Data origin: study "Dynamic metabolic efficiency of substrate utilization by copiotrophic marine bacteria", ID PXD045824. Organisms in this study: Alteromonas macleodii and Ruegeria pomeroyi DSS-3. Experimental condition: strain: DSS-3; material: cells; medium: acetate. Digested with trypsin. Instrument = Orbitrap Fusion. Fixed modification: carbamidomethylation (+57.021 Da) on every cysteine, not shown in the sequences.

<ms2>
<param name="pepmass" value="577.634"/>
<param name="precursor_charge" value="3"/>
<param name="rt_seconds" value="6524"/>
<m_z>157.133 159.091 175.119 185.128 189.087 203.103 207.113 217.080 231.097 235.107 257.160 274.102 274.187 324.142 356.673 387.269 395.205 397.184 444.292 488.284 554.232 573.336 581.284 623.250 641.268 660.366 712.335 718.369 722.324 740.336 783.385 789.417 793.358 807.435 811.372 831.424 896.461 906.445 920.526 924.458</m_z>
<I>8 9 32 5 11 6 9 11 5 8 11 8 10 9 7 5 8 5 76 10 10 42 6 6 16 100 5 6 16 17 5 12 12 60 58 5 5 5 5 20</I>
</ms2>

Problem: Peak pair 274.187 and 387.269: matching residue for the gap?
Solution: They sit 113.082 apart, and that matches leucine or isoleucine (L/I) (residue mass 113.084).

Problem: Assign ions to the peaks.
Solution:
m/z 157.133: internal-AI-CO
m/z 159.091: imm. W
m/z 175.119: y1
m/z 185.128: internal-AI
m/z 189.087: internal-SE-CO
m/z 203.103: a2
m/z 207.113: internal-FS-CO
m/z 217.080: internal-SE
m/z 231.097: b2
m/z 235.107: internal-FS
m/z 257.160: y2-NH3
m/z 274.102: internal-SEG
m/z 274.187: y2
m/z 387.269: y3
m/z 395.205: internal-HSVA
m/z 397.184: b7-H2O(2+)
m/z 444.292: y4
m/z 554.232: b4
m/z 573.336: y5
m/z 623.250: b5-H2O
m/z 641.268: b5
m/z 660.366: y6
m/z 722.324: b6-H2O
m/z 740.336: b6
m/z 793.358: b7-H2O
m/z 807.435: y7
m/z 811.372: b7
m/z 896.461: a8
m/z 906.445: b8-H2O
m/z 920.526: y8
m/z 924.458: b8

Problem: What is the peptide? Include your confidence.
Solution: TEWHSVAIFSEGLVR [0.99]

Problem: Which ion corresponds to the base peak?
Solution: The peak at m/z 660.366 is the ion y6, which here means the last 6 residues (SEGLVR), charge 1+.

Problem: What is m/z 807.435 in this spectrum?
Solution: m/z 807.435 is assigned as y7, that is, the last 7 residues (FSEGLVR), charge 1+.

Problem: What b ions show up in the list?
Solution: b2, b4, b5, b6, b7 and b8.

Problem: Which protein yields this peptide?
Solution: Single-stranded DNA-binding protein (ssb, Q5LSX7, Ruegeria pomeroyi), residues 52 to 66.